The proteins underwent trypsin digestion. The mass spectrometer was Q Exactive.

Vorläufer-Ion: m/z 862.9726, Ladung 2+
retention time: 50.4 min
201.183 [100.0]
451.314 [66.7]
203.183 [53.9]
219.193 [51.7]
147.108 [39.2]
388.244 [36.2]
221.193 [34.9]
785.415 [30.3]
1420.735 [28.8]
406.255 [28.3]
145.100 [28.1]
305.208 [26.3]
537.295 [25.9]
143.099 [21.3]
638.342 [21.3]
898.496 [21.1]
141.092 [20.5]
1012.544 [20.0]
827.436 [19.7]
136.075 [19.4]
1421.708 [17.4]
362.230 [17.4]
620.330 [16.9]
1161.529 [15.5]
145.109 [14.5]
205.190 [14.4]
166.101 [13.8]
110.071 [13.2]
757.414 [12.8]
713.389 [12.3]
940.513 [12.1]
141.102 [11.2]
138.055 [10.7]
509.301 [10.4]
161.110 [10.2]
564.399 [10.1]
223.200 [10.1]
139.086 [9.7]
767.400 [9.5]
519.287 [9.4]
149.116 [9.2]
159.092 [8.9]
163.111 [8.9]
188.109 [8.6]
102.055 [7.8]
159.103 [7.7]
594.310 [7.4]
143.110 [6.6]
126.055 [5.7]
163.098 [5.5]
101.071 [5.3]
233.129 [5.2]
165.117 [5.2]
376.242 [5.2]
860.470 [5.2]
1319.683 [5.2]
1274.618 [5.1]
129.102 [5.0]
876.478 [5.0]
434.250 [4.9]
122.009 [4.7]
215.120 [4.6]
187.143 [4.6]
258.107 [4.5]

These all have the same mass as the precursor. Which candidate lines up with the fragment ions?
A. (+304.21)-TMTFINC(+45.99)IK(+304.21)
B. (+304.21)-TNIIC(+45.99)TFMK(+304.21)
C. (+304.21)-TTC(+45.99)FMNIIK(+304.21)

(+304.21)-TMTFINC(+45.99)IK(+304.21) (A).

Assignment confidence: 0.99
Interpreted peaks: {"305.208": "tag ion", "406.255": "b1", "451.314": "y1", "509.301": "a2", "519.287": "b2-H2O", "537.295": "b2", "564.399": "y2", "620.330": "b3-H2O", "638.342": "b3", "713.389": "y3", "757.414": "a4", "767.400": "b4-H2O", "785.415": "b4", "827.436": "y4", "898.496": "b5", "940.513": "y5", "1012.544": "b6", "1161.529": "b7", "1274.618": "b8", "1319.683": "y8"}